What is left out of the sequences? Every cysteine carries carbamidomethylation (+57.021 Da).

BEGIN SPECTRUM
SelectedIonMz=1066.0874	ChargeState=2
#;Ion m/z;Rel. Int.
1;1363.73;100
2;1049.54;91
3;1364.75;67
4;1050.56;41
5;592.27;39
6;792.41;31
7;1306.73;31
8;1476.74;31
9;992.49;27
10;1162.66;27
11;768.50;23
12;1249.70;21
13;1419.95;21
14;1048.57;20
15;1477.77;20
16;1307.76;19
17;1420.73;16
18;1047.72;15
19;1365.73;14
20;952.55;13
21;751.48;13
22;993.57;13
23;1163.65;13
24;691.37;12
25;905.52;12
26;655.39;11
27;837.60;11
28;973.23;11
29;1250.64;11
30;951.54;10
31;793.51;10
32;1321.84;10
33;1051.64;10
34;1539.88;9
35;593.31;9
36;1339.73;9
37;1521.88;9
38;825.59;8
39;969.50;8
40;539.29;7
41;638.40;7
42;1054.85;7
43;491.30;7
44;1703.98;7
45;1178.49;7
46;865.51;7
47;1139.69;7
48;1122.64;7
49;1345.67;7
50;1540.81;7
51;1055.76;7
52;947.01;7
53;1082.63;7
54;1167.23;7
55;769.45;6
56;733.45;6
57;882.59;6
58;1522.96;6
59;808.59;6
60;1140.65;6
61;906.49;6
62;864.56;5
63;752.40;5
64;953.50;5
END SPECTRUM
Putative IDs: {"VQVTNLLGGSIGSLTVTADSAK": "secure, 99%"}
Theoretical neutral mass: 2130.1532 Da
Mass error: +3.3 ppm
Backbone bonds with an ion: 13 of 21
Neutral mass: 2130.160 Da
Order taken from the database: V1-T4, N5-L6, A18-K22
Interpreted peaks: y5 at 491.30; y6 at 592.27; y7 at 691.37; y8 at 792.41; y9 at 905.52; y10 at 992.49; y11 at 1049.54; y12 at 1162.66; y13 at 1249.70; y14 at 1306.73; y15 at 1363.73; y16 at 1476.74; y18 at 1703.98; b6 at 655.39; b7 at 768.50; b8 at 825.59; b9 at 882.59; b10 at 969.50; b11 at 1082.63; b12 at 1139.69; b14 at 1339.73; b16 at 1539.88; y15-H2O at 1345.67; b6-NH3 at 638.40; b7-NH3 at 751.48; b8-NH3 at 808.59; b9-H2O at 864.56; b9-NH3 at 865.51; b10-H2O at 951.54; b10-NH3 at 952.55; b12-NH3 at 1122.64; b14-H2O at 1321.84; b16-H2O at 1521.88; y6 isotope at 593.31; b7-NH3 isotope at 752.40; b7 isotope at 769.45; y8 isotope at 793.51; y9 isotope at 906.49; b10-NH3 isotope at 953.50; y10 isotope at 993.57; y11 isotope at 1050.56; b12 isotope at 1140.65; y12 isotope at 1163.65; y13 isotope at 1250.64; y14 isotope at 1307.76; y15 isotope at 1364.75; y16 isotope at 1477.77; b16 isotope at 1540.81

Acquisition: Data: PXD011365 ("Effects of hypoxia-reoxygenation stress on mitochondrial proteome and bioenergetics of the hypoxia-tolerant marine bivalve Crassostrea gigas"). Biological source: Magallana gigas. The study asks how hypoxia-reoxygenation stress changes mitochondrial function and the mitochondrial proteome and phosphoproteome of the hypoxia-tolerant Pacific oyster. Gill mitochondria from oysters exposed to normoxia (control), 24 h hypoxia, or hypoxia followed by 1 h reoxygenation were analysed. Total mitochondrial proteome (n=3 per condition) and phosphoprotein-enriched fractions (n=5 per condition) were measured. Sample details: material: gill mitochondria; extract: phosphoprotein-enriched mitochondrial proteins. Proteolytic enzyme: trypsin. Fragment m/z values are accurate only to about 0.5.